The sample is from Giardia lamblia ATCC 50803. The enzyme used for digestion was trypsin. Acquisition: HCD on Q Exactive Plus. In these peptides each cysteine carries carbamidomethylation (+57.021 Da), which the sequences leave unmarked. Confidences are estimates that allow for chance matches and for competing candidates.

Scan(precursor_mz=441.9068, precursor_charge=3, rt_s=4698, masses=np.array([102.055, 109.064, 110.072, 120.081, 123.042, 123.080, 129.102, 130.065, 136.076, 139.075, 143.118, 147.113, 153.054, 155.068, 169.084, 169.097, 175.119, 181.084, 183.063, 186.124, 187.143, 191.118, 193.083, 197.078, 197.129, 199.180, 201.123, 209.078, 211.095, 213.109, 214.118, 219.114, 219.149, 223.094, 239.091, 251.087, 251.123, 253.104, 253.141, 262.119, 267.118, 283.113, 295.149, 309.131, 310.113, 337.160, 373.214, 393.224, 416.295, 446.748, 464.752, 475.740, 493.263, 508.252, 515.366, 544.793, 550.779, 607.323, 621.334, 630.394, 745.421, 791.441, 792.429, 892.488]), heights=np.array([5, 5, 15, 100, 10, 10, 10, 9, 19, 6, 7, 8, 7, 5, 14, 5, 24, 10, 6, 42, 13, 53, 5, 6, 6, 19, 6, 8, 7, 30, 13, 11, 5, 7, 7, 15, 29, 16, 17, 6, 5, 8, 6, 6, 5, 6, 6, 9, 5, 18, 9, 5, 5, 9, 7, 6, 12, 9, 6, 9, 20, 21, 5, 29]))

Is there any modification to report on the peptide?
The answer is no.

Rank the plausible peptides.
AFNVFDDVLKR
Conf.: very strong
Also possible: none close

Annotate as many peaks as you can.
175.119 is y1, 416.295 is y3, 515.366 is y4, 630.394 is y5, 745.421 is y6, 373.214 is y6++, 892.488 is y7, 446.748 is y7++, 219.114 is b2, 544.793 is y9-NH3++, 191.118 is a2, 508.252 is int. FNVF, 120.081 is immonium F

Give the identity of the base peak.
m/z 120.081 is due to immonium F, that is, the immonium ion of phenylalanine.

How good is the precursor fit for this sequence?
+0.2 ppm, based on a calculated m/z of 441.9067.

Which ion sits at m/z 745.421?
m/z 745.421 is labelled y6, which refers to the last 6 residues (DDVLKR), charge 1+.

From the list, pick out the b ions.
b2.